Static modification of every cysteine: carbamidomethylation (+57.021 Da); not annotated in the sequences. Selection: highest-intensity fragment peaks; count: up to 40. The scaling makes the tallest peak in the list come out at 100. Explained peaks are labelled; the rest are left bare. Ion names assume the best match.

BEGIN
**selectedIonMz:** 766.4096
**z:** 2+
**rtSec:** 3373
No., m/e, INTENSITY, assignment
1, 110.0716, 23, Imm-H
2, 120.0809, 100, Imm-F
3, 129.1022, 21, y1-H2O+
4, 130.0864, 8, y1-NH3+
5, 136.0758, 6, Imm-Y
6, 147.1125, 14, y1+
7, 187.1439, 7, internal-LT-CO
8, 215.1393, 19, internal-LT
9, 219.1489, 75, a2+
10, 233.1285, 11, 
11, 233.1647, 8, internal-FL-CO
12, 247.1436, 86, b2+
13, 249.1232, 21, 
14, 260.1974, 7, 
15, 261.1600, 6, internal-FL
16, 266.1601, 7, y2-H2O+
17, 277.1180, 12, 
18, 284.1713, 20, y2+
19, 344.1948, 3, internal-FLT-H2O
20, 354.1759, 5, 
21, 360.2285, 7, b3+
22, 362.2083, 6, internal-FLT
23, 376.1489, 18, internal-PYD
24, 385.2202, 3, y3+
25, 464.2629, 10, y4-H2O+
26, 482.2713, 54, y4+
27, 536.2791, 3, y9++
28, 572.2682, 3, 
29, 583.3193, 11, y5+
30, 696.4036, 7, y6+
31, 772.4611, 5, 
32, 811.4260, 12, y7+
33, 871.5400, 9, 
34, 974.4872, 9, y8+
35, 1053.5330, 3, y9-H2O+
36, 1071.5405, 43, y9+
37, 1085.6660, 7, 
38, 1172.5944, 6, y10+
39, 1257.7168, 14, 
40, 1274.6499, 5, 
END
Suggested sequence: VFLTPYDLTPTHK
Confidence: 0.99
Modifications: none
Elemental formula: C73H110N16O20
Calculated monoisotopic mass: 1530.8082 Da
Intensity explained: 86%
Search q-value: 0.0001
Source protein: Vacuolar protein sorting-associated protein 26A (VPS26A, Q9FJD0)
Taxon: Arabidopsis thaliana
Observed mass: 1530.805 Da

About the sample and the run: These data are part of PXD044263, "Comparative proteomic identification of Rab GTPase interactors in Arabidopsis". Organism: Arabidopsis thaliana. Sample details: strain: Col-0; material: roots; treatment: naphthyl acetic acid; dose: 5 µM; time: 3 days after treatment (17 days growth); medium: 0.3x Murashige and Skoog, 1% sucrose, liquid; extract: anti-GFP co-immunoprecipitation of crosslinked microsomes. The digest was prepared with trypsin. MS instrument: Q Exactive.